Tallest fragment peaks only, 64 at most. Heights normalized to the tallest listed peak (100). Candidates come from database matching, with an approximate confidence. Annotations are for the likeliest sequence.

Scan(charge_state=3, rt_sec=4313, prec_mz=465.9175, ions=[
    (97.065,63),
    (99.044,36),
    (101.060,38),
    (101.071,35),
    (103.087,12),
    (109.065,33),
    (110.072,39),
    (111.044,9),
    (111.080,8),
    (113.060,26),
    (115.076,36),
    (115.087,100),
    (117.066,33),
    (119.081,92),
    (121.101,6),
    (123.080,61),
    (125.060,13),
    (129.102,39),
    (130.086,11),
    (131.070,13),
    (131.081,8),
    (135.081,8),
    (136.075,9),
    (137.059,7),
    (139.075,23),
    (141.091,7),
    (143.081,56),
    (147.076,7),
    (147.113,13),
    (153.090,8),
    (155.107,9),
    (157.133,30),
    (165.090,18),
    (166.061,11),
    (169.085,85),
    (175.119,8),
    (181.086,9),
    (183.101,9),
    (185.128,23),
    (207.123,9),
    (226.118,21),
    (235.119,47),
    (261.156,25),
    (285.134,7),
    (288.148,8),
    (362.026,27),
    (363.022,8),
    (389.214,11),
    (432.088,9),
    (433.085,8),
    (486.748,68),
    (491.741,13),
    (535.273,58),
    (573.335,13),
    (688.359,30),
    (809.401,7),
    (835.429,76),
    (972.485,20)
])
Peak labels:
147.113	y1+ +K
261.156	y2+ +N
131.081	y2++
389.214	y4+ +GA
573.335	y6+ +AL
688.359	y7+ +D
835.429	y8+ +F
972.485	y9+ +H
486.748	y9++
535.273	y10++ +P
143.081	b2+ +AA
129.102	y1-H2O+
130.086	y1-NH3+
115.087	a2+
110.072	immonium H
Candidate sequences:
  AAIAPHFDALGANK (confidence 0.99)
PTMs: none | Precursor mass error: +0.0 ppm | Share of listed intensity explained: 37% | Bonds covered: 9 of 13 | Organism: Chlamydomonas reinhardtii | Neutral mass: 1394.731 Da

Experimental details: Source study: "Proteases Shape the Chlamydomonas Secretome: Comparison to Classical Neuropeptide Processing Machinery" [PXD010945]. The sample was obtained from Chlamydomonas reinhardtii. The sample: material: soluble secretome of mating gametes; extract: SDS-PAGE gel slice, tryptic digest. Cleavage enzyme: trypsin. Analysis was carried out on Orbitrap Fusion.